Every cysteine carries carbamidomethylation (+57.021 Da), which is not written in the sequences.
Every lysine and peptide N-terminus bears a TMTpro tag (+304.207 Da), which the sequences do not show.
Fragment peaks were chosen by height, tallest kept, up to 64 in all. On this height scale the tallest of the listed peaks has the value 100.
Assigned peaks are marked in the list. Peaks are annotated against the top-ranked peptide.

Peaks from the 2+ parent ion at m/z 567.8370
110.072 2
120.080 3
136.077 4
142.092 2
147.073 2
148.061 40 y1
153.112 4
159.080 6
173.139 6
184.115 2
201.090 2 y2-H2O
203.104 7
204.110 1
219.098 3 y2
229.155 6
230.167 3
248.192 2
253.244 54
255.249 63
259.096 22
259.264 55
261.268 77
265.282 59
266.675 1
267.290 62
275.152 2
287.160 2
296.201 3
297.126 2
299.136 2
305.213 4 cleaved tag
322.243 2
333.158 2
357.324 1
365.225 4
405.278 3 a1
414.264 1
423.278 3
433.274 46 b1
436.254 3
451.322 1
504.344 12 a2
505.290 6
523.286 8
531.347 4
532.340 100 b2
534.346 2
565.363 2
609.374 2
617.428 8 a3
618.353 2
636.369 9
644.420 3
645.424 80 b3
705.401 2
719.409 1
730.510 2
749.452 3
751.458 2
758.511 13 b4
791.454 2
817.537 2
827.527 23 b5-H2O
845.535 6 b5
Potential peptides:
* QVLLSAAE - 99%
Modified residues: only the fixed ones | Calculated monoisotopic mass: 1133.6617 Da | Mass error: -2.0 ppm | Intensity explained: 39% | Protein match: T-complex protein 1 subunit beta (Cct2, G3HZ42) | Residues: 502-509 | Measured neutral mass: 1133.659 Da | Specificity: one end was not made by the enzyme | Order not shown by the fragments: none

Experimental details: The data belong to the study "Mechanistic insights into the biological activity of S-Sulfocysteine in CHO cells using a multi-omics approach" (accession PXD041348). The sample derives from Cricetulus griseus. Experimental condition: run type: fraction series; strain: CHO-K1 GS; material: cells; extract: tryptic peptides, high pH reversed-phase fraction; fraction: fraction 2. Proteolytic enzyme: trypsin. Data were collected on timsTOF Pro.